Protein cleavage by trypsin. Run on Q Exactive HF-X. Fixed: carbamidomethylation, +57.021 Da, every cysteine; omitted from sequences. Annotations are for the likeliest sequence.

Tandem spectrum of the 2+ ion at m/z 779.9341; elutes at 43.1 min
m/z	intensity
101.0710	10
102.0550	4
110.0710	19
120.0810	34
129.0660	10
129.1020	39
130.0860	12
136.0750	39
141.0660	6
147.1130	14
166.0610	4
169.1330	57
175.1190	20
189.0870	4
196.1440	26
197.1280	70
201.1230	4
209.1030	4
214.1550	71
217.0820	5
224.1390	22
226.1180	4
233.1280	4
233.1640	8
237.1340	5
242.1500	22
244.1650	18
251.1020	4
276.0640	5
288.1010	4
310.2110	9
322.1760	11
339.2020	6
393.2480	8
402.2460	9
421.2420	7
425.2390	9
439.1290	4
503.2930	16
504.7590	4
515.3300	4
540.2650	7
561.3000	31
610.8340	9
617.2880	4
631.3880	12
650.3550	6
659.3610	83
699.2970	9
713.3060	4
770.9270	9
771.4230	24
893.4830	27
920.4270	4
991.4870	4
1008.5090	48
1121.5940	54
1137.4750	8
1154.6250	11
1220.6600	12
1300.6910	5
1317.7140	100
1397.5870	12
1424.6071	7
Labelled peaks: 175.1190 -> y1+ | 402.2460 -> y3+ | 503.2930 -> y4+ | 631.3880 -> y5+ | 893.4830 -> y7+ | 1008.5090 -> y8+ | 504.7590 -> y8++ | 1121.5940 -> y9+ | 561.3000 -> y9++ | 1220.6600 -> y10+ | 610.8340 -> y10++ | 1317.7140 -> y11+ | 659.3610 -> y11++ | 242.1500 -> b2+ | 339.2020 -> b3+ | 991.4870 -> y8-NH3+ | 1300.6910 -> y11-NH3+ | 650.3550 -> y11-H2O++ | 224.1390 -> b2-H2O+ | 322.1760 -> b3-NH3+ | 421.2420 -> b4-NH3+ | 101.0710 -> a1+ | 214.1550 -> a2+ | 770.9270 -> parent-H2O++ | 771.4230 -> parent-NH3++ | 169.1330 -> internal PV-CO | 197.1280 -> internal PV | 310.2110 -> internal LPV | 425.2390 -> internal PVLD | 540.2650 -> internal PVLDD | 120.0810 -> Imm-F
Candidate sequences:
1. QLPVLDDFKTQVR (prob. 0.99)
Mods: none | Molecular formula: C70H115N19O21 | Monoisotopic mass: 1557.8515 Da | Precursor mass error: +1.4 ppm | Bonds covered: 9 of 12 | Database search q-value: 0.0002